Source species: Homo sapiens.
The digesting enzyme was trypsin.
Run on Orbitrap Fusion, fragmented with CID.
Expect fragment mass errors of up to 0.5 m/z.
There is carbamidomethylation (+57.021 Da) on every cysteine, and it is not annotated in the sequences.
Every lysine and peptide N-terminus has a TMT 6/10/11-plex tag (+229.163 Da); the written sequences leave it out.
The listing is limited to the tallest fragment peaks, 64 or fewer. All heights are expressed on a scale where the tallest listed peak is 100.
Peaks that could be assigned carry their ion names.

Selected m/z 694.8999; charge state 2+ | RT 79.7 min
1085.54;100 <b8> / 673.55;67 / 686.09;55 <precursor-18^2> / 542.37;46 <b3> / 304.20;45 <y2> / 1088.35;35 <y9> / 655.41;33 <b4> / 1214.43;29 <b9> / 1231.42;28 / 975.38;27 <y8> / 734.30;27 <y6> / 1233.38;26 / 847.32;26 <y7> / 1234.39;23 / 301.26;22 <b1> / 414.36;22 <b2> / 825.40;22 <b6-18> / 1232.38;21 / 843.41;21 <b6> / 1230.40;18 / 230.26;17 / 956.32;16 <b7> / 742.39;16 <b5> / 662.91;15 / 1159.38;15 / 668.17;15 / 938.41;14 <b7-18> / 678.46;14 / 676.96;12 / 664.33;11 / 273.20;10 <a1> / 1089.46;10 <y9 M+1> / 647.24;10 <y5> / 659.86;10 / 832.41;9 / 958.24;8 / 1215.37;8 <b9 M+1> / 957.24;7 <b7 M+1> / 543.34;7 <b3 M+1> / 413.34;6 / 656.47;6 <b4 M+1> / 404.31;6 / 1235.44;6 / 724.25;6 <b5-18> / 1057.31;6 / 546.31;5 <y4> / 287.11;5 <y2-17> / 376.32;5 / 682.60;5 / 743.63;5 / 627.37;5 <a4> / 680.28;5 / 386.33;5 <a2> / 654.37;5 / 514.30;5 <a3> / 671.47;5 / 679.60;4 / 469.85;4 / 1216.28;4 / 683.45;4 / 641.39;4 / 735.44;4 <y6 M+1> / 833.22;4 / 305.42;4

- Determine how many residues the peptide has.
  10 amino acid residues.

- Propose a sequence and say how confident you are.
  ALQISTLEER
Reliability: 99%

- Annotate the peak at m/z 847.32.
  The m/z 847.32 peak is y7, meaning the last 7 residues (ISTLEER), charge 1+.

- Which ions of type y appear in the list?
  y2, y4, y5, y6, y7, y8 and y9.

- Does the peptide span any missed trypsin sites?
  No site was missed.